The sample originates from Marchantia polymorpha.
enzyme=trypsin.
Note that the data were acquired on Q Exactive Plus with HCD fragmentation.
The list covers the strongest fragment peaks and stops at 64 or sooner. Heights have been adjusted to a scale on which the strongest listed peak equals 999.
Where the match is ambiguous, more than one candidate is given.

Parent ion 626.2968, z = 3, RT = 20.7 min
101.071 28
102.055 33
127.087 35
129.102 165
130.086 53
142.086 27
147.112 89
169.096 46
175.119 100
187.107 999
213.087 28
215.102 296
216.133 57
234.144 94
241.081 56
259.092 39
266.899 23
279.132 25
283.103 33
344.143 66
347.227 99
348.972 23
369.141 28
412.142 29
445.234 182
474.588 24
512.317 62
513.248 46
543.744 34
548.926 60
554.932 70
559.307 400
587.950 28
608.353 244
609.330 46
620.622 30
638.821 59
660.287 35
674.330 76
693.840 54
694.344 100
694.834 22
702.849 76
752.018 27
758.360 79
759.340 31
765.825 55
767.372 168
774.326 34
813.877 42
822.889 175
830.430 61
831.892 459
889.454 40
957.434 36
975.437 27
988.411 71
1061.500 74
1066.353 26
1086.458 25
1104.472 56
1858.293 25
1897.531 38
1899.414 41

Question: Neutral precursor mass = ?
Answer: 1875.869 Da, where the mass equals 3 times (m/z − 1.00728).

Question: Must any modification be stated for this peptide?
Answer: No.

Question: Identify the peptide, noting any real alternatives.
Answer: DVEEQSKGDSKDPDLSK (confidence 0.99)

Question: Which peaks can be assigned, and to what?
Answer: 187.107 a2; 831.892 y15²⁺; 559.307 y5; 215.102 b2; 445.234 y8²⁺; 822.889 y15-H2O²⁺; 767.372 y14²⁺; 129.102 y1-H2O; 694.344 y13-NH3²⁺; 347.227 y3; 234.144 y2; 147.112 y1; 758.360 y14-H2O²⁺; 674.330 y6; 702.849 y13²⁺; 1061.500 y10; 988.411 b9; 554.932 y15³⁺; 344.143 b3; 638.821 y12²⁺; 216.133 y2-H2O; 241.081 internal EE-H2O; 765.825 b14²⁺; 693.840 y13-H2O²⁺; 130.086 y1-NH3; 889.454 y8; 259.092 internal EE; 102.055 imm. E; 620.622 precursor-NH3³⁺; 213.087 internal DP; 101.071 imm. Q; 587.950 y16³⁺